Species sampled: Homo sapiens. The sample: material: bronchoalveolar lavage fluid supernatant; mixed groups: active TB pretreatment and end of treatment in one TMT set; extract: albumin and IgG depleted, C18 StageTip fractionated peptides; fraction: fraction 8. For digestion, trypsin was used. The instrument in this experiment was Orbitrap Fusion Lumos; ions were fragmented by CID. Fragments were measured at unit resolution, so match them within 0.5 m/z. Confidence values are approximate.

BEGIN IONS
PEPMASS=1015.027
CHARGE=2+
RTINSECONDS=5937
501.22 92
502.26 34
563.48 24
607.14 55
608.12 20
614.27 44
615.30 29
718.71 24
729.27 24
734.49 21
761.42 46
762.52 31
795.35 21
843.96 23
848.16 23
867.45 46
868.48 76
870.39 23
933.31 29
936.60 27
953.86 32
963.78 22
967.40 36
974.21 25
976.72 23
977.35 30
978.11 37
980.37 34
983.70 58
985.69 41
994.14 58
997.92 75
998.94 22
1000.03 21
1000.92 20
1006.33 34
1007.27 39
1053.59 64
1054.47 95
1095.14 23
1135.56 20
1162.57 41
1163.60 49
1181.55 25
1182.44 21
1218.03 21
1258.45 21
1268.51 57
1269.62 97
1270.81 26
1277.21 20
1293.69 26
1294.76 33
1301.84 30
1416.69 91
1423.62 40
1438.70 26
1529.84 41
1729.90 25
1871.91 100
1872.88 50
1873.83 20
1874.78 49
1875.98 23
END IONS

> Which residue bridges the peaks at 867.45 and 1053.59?
For a gap of 186.14, the match is tryptophan (W), with residue mass 186.08.

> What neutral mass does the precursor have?
2028.039 Da, the result of (m/z minus 1.00728) times 2.

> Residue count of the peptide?
14 residues long.

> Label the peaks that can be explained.
- 501.22: b3
- 1053.59: y7
- 1268.51: y9
- 607.14: y4
- 761.42: b5
- 867.45: y6
- 614.27: b4
- 1162.57: b8
- 502.26: b3 iso1
- 1006.33: p-H2O++
- 1293.69: b9
- 1181.55: y8
- 848.16: b6
- 976.72: b7
- 1182.44: y8 iso1
- 608.12: y4 iso1

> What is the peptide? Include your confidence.
1. (+229.16)-AAELFSQWMESSGK(+229.16) [near certain, 99%]

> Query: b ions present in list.
b3, b4, b5, b6, b7, b8 and b9.

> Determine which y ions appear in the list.
y4, y6, y7, y8 and y9.